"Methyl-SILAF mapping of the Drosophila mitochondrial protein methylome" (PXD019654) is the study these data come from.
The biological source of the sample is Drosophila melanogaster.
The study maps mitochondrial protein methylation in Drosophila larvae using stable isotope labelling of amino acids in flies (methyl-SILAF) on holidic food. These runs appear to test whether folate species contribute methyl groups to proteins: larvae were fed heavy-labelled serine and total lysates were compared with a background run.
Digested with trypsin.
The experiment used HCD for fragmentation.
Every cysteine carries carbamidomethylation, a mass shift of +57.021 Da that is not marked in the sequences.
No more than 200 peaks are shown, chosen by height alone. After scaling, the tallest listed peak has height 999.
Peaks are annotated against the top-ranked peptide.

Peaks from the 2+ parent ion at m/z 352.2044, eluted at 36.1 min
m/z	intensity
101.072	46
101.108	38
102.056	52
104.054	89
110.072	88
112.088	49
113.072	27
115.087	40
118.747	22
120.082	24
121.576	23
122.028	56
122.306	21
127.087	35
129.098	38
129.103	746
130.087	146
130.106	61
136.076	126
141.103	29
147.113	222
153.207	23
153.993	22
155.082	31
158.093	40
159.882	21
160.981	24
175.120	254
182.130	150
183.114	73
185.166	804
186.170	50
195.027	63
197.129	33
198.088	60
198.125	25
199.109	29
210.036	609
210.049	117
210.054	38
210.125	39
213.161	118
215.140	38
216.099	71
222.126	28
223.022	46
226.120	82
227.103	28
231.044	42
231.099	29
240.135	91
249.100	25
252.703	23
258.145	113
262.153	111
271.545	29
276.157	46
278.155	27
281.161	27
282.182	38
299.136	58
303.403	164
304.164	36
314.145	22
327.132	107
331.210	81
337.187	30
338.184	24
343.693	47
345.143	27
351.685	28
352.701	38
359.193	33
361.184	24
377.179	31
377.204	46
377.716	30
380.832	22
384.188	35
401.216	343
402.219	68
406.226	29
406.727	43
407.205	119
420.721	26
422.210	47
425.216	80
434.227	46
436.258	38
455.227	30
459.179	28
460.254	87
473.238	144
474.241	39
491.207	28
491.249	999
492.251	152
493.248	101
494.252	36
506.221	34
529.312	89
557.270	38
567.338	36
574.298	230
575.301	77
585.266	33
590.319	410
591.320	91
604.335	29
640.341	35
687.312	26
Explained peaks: 147.113 is y1, 276.157 is y2, 377.204 is y3, 434.227 is y4, 491.249 is y5, 590.319 is y6, 213.161 is b2, 129.103 is y1-18, 130.087 is y1-17, 258.145 is y2-18, 359.193 is y3-18, 473.238 is y5-18, 185.166 is a2, 343.693 is precursor-17(2+), 198.088 is internal GGT-18, 216.099 is internal GGT, 345.143 is internal GGTE, 101.108 is imm K, 102.056 is imm E, 130.106 is y1-18 iso1, 186.170 is a2 iso1, 474.241 is y5-18 iso1, 492.251 is y5 iso1, 591.320 is y6 iso1
What it could be:
#1 LVGGTEK - very high, 99%
Elemental formula: C30H54N8O11; Precursor error: +4.3 ppm; Share of listed intensity explained: 46%; Cleavages seen: 6 of 6; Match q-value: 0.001; Source protein: EG:100G10.7 protein (Spg7, O76867); Location: 586-592; Precursor neutral mass: 702.394 Da; Order not fixed by the main ion series: none